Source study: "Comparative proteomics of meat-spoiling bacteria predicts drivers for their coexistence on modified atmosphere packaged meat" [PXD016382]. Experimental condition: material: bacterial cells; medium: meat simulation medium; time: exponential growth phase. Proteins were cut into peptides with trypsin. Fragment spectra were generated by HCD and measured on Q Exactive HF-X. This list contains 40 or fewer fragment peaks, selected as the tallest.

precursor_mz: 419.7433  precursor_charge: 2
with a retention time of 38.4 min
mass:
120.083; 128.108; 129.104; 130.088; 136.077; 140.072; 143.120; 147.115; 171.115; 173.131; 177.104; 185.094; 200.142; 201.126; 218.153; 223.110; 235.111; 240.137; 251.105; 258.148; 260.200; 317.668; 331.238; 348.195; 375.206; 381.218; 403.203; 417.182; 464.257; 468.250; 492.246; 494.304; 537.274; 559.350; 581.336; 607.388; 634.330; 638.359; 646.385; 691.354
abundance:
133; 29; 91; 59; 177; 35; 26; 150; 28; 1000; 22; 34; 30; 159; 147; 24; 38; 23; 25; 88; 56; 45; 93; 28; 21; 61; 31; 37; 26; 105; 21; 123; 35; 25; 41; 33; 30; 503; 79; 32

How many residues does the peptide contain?
Peptide length = 8 residues.

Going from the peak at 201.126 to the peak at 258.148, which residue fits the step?
The observed gap, 57.022, agrees with the residue mass of glycine (G), 57.021.

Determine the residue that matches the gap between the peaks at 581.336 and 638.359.
The peaks are 57.023 apart, matching glycine (G) with residue mass 57.021.

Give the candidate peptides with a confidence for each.
SLGLSYAK [very strong, 99%]

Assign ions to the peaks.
{"y1-18": 129.104, "y1-17": 130.088, "imm(Y)": 136.077, "int LG-28": 143.120, "y1": 147.115, "int LG": 171.115, "a2": 173.131, "y2-18": 200.142, "b2": 201.126, "y2": 218.153, "int SY-28": 223.110, "int YA": 235.111, "b3-18": 240.137, "int SY": 251.105, "b3": 258.148, "y3": 381.218, "y4": 468.250, "y5": 581.336, "y6": 638.359}

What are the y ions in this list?
y1, y2, y3, y4, y5 and y6.

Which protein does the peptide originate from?
ABC transporter substrate-binding protein/permease (KIJ07_05265, A0ABS7V4F1, Leuconostoc gelidum), residues 390 to 397; number of other genes with the same peptide: 2.